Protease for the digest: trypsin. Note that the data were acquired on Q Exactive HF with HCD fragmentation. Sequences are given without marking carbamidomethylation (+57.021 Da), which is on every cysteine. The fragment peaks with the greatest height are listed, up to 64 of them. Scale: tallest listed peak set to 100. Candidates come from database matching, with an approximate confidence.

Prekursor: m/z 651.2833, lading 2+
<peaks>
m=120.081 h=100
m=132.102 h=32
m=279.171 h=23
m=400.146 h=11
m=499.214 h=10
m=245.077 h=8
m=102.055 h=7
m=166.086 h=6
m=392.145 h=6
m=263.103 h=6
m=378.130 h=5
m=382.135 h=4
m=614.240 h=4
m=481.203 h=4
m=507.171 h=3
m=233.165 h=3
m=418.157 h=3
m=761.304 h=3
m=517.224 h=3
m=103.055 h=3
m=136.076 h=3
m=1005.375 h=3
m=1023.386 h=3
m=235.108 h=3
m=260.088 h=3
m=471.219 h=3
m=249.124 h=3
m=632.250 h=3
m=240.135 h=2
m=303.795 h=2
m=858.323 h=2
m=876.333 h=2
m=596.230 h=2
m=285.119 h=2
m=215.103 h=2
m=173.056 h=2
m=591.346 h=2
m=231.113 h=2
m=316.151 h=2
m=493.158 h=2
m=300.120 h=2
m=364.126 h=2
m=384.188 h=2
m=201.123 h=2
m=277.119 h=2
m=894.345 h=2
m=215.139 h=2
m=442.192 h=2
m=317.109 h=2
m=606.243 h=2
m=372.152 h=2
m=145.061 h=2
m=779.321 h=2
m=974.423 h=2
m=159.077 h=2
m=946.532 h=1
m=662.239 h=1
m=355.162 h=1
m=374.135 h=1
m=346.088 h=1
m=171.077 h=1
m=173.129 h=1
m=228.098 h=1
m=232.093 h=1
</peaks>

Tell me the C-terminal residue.
Leucine or isoleucine (L/I)

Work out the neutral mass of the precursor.
1300.552 Da. Working: subtract the proton mass 1.00728 from the m/z, then multiply by 2.

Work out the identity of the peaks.
132.10 [y1 +I]; 279.17 [y2 +F]; 173.06 [b2 +DG]; 260.09 [b3 +S]; 317.11 [b4 +G]; 418.16 [b5 +T]; 517.22 [b6 +V]; 632.25 [b7 +D]; 779.32 [b8 +F]; 894.35 [b9 +D]; 1023.39 [b10 +E]; 400.15 [b5-H2O]; 499.21 [b6-H2O]; 614.24 [b7-H2O]; 761.30 [b8-H2O]; 876.33 [b9-H2O]; 1005.38 [b10-H2O]; 145.06 [a2]; 232.09 [a3]; 159.08 [GT internal]; 173.13 [TV-CO internal]; 201.12 [TV internal]; 215.10 [VD internal]; 235.11 [DF-CO internal]; 245.08 [DE internal]; 249.12 [EF-CO internal]; 263.10 [DF internal]; 277.12 [EF internal]; 316.15 [TVD internal]; 374.14 [FDE-H2O internal]; 378.13 [DFD internal]; 392.15 [FDE internal]; 507.17 [DFDE internal]; 102.06 [E immonium]; 120.08 [F immonium]

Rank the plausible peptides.
#1 DGSGTVDFDEFI (99%)

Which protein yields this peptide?
Calcyphosin-like protein (LOC116299150, A0A6P8ICR7, Actinia tenebrosa), residues 88 to 99.

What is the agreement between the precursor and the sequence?
The computed m/z is 651.2802; the error is therefore +4.7 ppm.

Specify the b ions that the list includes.
b2, b3, b4, b5, b6, b7, b8, b9 and b10.